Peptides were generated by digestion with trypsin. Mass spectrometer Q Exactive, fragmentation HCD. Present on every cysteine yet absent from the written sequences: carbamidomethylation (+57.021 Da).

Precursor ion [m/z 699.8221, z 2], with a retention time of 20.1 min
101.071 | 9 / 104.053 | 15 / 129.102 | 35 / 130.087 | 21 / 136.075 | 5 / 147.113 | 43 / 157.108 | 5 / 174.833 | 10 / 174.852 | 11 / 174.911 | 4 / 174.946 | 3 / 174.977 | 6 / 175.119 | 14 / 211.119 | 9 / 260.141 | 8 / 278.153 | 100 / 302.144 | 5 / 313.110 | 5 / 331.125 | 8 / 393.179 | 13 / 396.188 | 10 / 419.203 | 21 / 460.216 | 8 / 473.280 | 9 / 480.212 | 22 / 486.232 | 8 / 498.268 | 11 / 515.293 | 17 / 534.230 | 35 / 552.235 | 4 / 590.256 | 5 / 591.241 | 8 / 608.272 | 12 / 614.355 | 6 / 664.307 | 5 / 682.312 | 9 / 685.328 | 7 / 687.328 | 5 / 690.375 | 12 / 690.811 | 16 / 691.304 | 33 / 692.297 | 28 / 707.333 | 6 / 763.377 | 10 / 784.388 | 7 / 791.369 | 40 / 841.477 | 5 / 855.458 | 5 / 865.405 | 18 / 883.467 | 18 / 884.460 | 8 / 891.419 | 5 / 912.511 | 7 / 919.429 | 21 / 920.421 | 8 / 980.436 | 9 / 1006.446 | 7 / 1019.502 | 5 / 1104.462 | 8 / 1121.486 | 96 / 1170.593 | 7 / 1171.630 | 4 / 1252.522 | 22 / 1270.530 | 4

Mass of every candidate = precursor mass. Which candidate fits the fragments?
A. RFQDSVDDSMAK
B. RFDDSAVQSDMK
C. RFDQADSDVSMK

The answer is RFDDSAVQSDMK, option B.

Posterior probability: 0.99
Annotation: 101.071 [immonium Q] | 104.053 [immonium M] | 129.102 [y1-H2O] | 130.087 [y1-NH3] | 147.113 [y1] | 260.141 [y2-H2O] | 278.153 [y2] | 331.125 [int. QSD] | 393.179 [y3] | 396.188 [b7^2] | 419.203 [b3] | 460.216 [b8^2] | 480.212 [y4] | 534.230 [b4] | 552.235 [b10-H2O^2] | 590.256 [y5-H2O] | 591.241 [y5-NH3] | 608.272 [y5] | 664.307 [a6] | 690.811 [precursor-H2O^2] | 691.304 [precursor-NH3^2] | 692.297 [b6] | 707.333 [y6] | 763.377 [a7] | 791.369 [b7] | 865.405 [y8] | 919.429 [b8] | 980.436 [y9] | 1006.446 [b9] | 1104.462 [b10-NH3] | 1121.486 [b10] | 1252.522 [b11]